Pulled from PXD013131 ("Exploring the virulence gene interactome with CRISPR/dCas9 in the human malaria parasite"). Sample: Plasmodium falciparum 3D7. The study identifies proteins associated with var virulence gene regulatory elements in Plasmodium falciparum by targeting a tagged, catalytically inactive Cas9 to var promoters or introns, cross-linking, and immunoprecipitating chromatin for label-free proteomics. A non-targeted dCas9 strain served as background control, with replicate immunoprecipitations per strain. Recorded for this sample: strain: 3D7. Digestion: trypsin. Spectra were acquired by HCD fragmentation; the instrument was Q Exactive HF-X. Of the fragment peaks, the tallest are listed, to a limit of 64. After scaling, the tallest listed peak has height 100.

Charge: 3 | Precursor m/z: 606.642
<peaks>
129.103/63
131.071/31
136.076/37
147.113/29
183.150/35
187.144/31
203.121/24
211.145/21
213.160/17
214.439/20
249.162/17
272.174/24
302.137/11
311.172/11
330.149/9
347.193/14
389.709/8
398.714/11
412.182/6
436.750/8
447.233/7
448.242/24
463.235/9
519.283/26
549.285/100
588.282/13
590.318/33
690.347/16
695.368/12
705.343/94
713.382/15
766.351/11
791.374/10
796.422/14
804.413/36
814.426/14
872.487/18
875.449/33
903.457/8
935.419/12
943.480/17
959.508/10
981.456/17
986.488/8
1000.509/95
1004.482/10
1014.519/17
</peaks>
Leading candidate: TLKGE[-18.0106]TTTEAVDAATAEK (outside chance) or T[-18.0106]LKGETTTEAVDAATAEK (outside chance) or TLKGETT[-18.0106]TEAVDAATAEK (outside chance) or TLKGET[-18.0106]TTEAVDAATAEK (outside chance)
The site of the modification is ambiguous.
From protein: Immunoglobulin G-binding protein G (spg, P06654) | Observed mass: 1816.904 Da
Peak annotations for the leading candidate:
| m/z | ion |
|---|---|
| 129.10 | y1-H2O |
| 147.11 | y1 |
| 187.14 | a2 |
| 302.14 | int. TEA |
| 347.19 | y3 |
| 398.71 | b8-H2O^2 |
| 448.24 | y4 |
| 463.24 | b9-H2O^2 |
| 519.28 | y5 |
| 590.32 | y6 |
| 695.37 | b7-H2O |
| 705.34 | y7 |
| 713.38 | b7 |
| 796.42 | b8-H2O |
| 804.41 | y8 |
| 814.43 | b8 |
| 875.45 | y9 |
| 943.48 | b9 |
| 986.49 | y10-H2O |
| 1004.48 | y10 |
| 1014.52 | b10 |